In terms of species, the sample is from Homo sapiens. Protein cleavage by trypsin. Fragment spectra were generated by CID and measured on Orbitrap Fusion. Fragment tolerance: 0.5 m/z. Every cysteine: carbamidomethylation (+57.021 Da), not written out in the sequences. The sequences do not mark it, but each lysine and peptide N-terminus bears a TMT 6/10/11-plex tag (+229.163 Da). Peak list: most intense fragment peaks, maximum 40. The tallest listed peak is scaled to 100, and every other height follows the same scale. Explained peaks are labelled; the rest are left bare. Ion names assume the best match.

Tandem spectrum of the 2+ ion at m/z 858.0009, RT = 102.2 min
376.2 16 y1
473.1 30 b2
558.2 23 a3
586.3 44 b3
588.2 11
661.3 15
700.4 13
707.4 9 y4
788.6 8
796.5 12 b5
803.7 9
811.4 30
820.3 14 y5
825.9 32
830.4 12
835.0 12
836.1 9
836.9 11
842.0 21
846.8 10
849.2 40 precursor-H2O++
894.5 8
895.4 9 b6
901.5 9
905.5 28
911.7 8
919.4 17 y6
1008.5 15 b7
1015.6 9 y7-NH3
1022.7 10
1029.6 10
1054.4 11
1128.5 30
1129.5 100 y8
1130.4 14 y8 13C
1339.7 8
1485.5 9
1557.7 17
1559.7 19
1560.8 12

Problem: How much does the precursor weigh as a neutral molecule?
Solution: 1713.987 Da, i.e. (m/z − 1.00728) × 2.

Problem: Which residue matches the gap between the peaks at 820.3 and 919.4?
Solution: The match is valine (V): gap 99.1, residue mass 99.1.

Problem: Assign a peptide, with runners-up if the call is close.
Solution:
* ENIPIVLCGNK, probability 99%

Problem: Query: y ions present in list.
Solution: y1, y4, y5, y6 and y8.

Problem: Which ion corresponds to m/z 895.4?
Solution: m/z 895.4 is due to b6, that is, the first 6 residues (ENIPIV), charge 1+.

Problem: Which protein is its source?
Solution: GTP-binding nuclear protein Ran (RAN, P62826), residues 113 to 123.